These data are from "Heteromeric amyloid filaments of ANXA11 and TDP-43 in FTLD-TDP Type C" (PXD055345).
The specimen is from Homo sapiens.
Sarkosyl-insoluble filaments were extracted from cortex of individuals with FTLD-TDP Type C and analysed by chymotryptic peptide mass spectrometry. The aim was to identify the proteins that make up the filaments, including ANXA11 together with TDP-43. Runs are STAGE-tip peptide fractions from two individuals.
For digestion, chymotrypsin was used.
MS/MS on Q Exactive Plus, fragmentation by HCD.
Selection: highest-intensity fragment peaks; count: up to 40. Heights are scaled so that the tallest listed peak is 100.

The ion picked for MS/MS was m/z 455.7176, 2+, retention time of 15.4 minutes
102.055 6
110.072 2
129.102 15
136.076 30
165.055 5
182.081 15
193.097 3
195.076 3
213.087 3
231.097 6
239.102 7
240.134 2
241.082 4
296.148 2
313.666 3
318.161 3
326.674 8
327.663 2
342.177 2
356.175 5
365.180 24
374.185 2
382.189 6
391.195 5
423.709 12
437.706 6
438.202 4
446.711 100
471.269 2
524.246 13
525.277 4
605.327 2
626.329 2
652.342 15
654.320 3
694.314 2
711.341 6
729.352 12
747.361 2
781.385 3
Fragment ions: {"182.08": "y1 +Y", "239.10": "y2 +G", "524.25": "y4 +RE", "652.34": "y5 +K", "326.67": "y5++", "781.39": "y6 +E", "391.20": "y6++", "729.35": "b6", "365.18": "b6++", "318.16": "y5-NH3++", "382.19": "y6-H2O++", "241.08": "b2-H2O", "525.28": "b4-H2O", "654.32": "b5-H2O", "327.66": "b5-H2O++", "711.34": "b6-H2O", "356.18": "b6-H2O++", "102.06": "a1", "231.10": "a2", "446.71": "precursor-H2O++", "471.27": "KREG internal", "136.08": "Imm-Y"}
Possible peptides:
1. EEKREGY (prob. 99%)
Theoretical neutral mass: 909.4192 Da
Matched intensity: 79%
Backbone bonds with an ion: 5 of 6
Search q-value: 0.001
Protein: Ferritin light chain (FTL, P02792)
Position in protein: 57-63
Specificity: one end was not made by the enzyme
Order not shown by the fragments: R4-E5